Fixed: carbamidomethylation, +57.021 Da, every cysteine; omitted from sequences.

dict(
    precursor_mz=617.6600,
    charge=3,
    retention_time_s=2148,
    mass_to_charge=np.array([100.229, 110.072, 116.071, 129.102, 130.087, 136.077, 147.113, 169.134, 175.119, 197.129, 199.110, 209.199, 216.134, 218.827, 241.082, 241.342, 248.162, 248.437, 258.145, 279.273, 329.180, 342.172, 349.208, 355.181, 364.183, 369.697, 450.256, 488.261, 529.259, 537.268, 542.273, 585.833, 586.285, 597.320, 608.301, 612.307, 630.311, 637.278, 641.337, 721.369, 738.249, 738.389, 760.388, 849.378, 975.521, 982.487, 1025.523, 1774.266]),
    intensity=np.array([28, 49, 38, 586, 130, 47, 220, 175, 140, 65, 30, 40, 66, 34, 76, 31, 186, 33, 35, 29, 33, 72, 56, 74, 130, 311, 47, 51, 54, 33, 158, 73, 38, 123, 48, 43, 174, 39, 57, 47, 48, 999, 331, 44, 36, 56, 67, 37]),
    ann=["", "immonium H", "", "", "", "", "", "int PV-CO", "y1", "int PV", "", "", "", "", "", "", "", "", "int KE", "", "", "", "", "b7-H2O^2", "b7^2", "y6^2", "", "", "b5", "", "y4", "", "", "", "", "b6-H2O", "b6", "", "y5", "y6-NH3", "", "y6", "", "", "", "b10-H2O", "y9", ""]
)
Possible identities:
  DGKEVTPVSSIPVETHR (prob. 0.99)
Modifications: none
Elemental formula: C79H131N23O28
Bonds covered: 8 of 16
Source protein: Endoplasmic reticulum transmembrane helix translocase (ATP13A1, Q9HD20)
Residues: 553-569
Species: Homo sapiens
Neutral mass: 1849.958 Da
Order not shown by the fragments: D1-V5, S9-I11, E14-H16

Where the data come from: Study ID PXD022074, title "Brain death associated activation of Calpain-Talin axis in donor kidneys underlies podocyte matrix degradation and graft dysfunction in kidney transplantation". Species sampled: Homo sapiens. Experimental condition: run type: fraction series; material: kidney cortex biopsy, pooled; fraction: gel slice 07. Proteins were cut into peptides with trypsin. MS used: Q Exactive HF.